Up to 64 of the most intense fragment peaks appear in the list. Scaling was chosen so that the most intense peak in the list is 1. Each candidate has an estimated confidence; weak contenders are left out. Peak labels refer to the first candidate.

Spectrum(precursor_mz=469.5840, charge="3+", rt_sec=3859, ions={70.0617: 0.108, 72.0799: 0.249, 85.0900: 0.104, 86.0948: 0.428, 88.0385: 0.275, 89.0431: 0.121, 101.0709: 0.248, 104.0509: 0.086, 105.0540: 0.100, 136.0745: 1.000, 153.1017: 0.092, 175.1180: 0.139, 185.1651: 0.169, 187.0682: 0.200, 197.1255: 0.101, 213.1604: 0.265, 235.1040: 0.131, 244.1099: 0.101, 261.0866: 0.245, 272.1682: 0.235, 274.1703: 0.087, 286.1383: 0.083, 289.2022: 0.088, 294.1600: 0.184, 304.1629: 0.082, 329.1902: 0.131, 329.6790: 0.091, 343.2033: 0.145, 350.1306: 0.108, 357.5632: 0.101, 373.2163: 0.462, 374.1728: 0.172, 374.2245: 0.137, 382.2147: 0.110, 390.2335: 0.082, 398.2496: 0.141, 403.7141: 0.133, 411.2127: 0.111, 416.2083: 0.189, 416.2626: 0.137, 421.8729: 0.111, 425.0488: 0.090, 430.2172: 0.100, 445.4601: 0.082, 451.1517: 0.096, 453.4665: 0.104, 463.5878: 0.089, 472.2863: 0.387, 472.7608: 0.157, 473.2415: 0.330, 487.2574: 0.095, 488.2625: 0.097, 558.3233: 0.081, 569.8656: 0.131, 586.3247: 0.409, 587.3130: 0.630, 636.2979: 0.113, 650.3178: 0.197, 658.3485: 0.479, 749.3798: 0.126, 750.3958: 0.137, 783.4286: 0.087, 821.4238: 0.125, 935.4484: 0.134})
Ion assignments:
175.1180  y(1)
272.1682  y(2)
373.2163  y(3)
472.2863  y(4)
587.3130  y(5)
294.1600  y(5)^2
658.3485  y(6)
329.6790  y(6)^2
821.4238  y(7)
411.2127  y(7)^2
213.1604  b(2)
473.2415  b(4)
586.3247  b(5)
749.3798  b(6)
935.4484  b(8)
185.1651  a(2)
286.1383  internal-ADV
350.1306  internal-YAD
374.1728  internal-MEL
72.0799  imm. V
86.0948  imm. L/I
88.0385  imm. D
104.0509  imm. M
136.0745  imm. Y
Candidates:
- IVMELYADVTPR (prob. 0.99)
Formula: C63H103N15O19S
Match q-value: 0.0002
Measured neutral mass: 1405.730 Da

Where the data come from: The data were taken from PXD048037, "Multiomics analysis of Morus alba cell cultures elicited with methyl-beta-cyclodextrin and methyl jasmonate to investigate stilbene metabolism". Sample origin: Morus alba. Experimental condition: material: suspension culture cells; extract: total protein, phenol extraction, tryptic digest. Digestion of the proteins employed trypsin. How were the spectra acquired? On 6550 iFunnel Q-TOF LC/MS, using CID.